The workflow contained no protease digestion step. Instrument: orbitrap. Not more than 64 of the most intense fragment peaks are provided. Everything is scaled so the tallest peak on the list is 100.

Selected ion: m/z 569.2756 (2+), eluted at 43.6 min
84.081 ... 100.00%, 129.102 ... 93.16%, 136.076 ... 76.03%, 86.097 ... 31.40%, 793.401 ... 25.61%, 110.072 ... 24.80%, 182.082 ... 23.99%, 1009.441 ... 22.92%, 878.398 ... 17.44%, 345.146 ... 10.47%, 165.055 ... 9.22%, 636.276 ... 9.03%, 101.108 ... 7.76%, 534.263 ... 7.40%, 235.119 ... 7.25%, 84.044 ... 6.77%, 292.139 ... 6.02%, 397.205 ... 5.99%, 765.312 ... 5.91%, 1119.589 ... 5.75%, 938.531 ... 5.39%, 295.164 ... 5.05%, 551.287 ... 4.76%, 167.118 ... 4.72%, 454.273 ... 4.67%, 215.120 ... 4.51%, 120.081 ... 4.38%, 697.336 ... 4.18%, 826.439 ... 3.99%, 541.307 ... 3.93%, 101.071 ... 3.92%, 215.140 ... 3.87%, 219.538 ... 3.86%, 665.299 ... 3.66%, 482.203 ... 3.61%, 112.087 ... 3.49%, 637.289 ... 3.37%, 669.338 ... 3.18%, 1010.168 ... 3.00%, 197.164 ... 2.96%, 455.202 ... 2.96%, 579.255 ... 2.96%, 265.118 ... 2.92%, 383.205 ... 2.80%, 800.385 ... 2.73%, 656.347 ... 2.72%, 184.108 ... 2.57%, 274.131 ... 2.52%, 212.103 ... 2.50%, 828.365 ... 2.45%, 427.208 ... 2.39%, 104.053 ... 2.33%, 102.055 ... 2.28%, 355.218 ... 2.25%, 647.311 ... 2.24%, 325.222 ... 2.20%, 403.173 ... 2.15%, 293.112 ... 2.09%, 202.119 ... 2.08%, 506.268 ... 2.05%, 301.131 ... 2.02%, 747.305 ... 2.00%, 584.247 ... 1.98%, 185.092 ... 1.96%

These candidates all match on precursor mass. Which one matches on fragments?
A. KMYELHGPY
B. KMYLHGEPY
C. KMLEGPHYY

Choice C (KMLEGPHYY). Matching b and y ions: 3 for A, 3 for B and 11 for C.

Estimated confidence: secure, 99%
Labelled peaks:
84.044  E-H2O immonium
84.081  K-NH3 immonium
86.097  L/I immonium
101.108  a1
102.055  E immonium
104.053  M immonium
110.072  H immonium
136.076  Y immonium
182.082  y1
235.119  int(PH)
292.139  int(GPH)
301.131  int(HY)
345.146  y2
355.218  b3-H2O
397.205  b7++
455.202  int(GPHY)
482.203  y3
579.255  y4
636.276  y5
656.347  b6
747.305  y6-H2O
765.312  y6
793.401  b7
878.398  y7
1009.441  y8